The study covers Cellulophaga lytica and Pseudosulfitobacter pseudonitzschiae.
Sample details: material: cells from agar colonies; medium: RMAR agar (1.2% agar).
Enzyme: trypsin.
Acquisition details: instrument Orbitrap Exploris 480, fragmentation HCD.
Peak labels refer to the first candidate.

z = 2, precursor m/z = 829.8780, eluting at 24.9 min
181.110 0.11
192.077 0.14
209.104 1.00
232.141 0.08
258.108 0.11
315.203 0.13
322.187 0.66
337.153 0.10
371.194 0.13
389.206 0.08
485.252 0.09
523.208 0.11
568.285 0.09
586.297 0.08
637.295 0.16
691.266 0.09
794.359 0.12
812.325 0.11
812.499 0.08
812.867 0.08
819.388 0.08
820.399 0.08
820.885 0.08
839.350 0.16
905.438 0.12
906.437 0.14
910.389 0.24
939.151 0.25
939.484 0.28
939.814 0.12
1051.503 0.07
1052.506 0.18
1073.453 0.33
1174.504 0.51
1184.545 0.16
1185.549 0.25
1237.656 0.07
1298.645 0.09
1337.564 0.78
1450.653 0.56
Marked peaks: 232.141 y2 | 637.295 y5 | 839.350 y7 | 910.389 y8 | 1073.453 y9 | 1174.504 y10 | 1337.564 y11 | 1450.653 y12 | 794.359 y13++ | 209.104 b2 | 322.187 b3 | 485.252 b4 | 586.297 b5 | 820.399 b7 | 568.285 b5-H2O | 181.110 a2
Shortlist:
- AHLYTYASDEFEGR (prob. 0.99)
Intensity explained: 62% | Backbone bonds with an ion: 9 of 13 | Protein match: Peptidase M28 (Celly_3141, F0RE03) | Residues: 49-62 | Order not fixed by the main ion series: S8-D9, E10-E12, G13-R14